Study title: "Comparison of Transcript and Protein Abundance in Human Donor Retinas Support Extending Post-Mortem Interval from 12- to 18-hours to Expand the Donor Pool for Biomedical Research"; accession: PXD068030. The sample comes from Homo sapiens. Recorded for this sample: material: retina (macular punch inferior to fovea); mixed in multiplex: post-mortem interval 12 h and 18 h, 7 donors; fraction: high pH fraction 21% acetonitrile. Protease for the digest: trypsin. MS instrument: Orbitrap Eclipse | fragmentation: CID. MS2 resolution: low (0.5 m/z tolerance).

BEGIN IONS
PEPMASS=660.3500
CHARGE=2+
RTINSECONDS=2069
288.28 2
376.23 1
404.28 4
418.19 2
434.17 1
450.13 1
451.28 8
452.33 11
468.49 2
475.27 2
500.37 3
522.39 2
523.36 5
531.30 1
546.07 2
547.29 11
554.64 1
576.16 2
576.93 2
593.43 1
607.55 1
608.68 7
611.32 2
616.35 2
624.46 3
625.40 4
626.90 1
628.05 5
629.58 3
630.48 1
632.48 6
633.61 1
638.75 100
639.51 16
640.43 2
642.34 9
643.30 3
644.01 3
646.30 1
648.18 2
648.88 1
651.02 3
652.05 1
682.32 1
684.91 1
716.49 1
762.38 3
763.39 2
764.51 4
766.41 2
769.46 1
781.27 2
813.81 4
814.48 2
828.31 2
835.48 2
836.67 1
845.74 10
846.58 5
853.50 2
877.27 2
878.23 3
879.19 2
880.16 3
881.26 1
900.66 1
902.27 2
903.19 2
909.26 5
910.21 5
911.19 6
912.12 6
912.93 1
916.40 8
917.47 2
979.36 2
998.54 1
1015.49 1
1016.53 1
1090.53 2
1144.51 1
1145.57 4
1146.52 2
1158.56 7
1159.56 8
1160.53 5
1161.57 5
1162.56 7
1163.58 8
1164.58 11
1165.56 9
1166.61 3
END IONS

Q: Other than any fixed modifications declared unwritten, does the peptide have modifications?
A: Yes, it has a TMTpro tag on the N-terminus.

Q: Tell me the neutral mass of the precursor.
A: 1318.685 Da, from (m/z − 1.00728) × 2.

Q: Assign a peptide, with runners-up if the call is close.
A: [TMTpro]-VAYQSYER, 99%

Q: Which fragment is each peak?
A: 638.75: b3 | 845.74: y6 | 916.40: y7 | 846.58: y6 iso1 | 917.47: y7 iso1

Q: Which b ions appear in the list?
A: b3.

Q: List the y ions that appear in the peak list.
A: y6 and y7.

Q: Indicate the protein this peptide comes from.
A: Transmembrane and coiled-coil domains protein 2 (TMCC2, O75069), residues 594 to 601.

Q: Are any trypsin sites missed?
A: No missed sites.